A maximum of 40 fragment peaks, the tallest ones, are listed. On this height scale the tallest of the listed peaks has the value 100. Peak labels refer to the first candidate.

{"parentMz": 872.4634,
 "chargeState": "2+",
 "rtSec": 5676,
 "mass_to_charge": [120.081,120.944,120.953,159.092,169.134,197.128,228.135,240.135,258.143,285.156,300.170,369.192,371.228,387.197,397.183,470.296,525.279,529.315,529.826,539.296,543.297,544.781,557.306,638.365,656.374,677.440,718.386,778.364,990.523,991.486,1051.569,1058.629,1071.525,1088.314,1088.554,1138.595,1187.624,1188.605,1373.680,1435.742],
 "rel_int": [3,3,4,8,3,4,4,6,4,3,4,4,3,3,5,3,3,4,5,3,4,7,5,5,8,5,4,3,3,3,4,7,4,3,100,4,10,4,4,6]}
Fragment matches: y_11 at 991.486 | y_12 at 1088.554 | y_12++ at 544.781 | y_13 at 1187.624 | y_14 at 1373.680 | b_3 at 258.143 | b_4 at 371.228 | b_5 at 557.306 | b_6 at 656.374 | y_12-NH3 at 1071.525 | b_3-H2O at 240.135 | b_5-H2O at 539.296 | b_6-H2O at 638.365 | a_5 at 529.315 | int(VP-CO) at 169.134 | int(VP) at 197.128 | int(LW) at 300.170 | int(PGGQG) at 397.183 | W immonium at 159.092
Likeliest peptide: LGSLWVPGGQGGSGNPVR(+6) (probable)
Mods: a heavy SILAC label on R18
Elemental formula: C70[13C]6H120N24O23
Calculated mass: 1742.9159 Da
Backbone bonds with an ion: 5 of 17
Precursor neutral mass: 1742.912 Da

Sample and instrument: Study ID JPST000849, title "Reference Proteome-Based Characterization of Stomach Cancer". The analysed material came from Homo sapiens. Sample details: strain: MKN-45; material: cells; health: stomach cancer; fraction: fraction 7. The sample was digested using trypsin. The peptide ions were fragmented by HCD; the mass spectrometer was Q Exactive.